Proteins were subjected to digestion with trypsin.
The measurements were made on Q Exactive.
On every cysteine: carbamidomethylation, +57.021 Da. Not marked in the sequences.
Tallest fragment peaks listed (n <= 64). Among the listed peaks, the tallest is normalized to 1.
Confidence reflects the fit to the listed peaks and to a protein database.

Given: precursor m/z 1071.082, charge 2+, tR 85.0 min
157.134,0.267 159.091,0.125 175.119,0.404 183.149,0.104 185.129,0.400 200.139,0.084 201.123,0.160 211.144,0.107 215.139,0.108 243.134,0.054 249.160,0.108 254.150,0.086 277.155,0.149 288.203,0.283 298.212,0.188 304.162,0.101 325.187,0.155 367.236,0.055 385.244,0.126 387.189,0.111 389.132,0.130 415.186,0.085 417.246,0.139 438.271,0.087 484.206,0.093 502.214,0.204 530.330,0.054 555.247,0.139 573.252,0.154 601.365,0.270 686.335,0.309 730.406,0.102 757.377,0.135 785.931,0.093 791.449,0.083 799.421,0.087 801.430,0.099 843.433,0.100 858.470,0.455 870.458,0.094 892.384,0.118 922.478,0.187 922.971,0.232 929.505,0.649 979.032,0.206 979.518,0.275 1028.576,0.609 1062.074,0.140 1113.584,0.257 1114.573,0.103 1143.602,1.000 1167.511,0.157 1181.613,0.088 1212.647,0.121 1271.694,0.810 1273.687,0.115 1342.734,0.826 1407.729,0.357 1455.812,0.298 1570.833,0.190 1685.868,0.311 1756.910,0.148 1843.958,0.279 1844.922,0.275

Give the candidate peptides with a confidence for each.
AIISADDLAKDVAGAEALLER (0.90)

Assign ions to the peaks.
157.134 (a2), 175.119 (y1), 185.129 (b2), 200.139 (AK internal), 201.123 (IS internal), 215.139 (LE-CO internal), 243.134 (LE internal), 298.212 (b3), 304.162 (y2), 367.236 (b4-H2O), 385.244 (b4), 387.189 (ISAD internal), 389.132 (SADD internal), 417.246 (y3), 438.271 (b5-H2O), 530.330 (y4), 601.365 (y5), 686.335 (b7), 730.406 (y6), 785.931 (y15^2+), 799.421 (b8), 843.433 (y16^2+), 858.470 (y8), 870.458 (b9), 922.478 (y18^2+), 929.505 (y9), 1028.576 (y10), 1062.074 (precursor-H2O^2+), 1113.584 (b11), 1143.602 (y11), 1212.647 (b12), 1271.694 (y12), 1342.734 (y13), 1455.812 (y14), 1570.833 (y15), 1685.868 (y16), 1756.910 (y17), 1843.958 (y18)

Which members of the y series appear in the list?
y1, y2, y3, y4, y5, y6, y8, y9, y10, y11, y12, y13, y14, y15, y16, y17 and y18.

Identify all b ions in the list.
b2, b3, b4, b7, b8, b9, b11 and b12.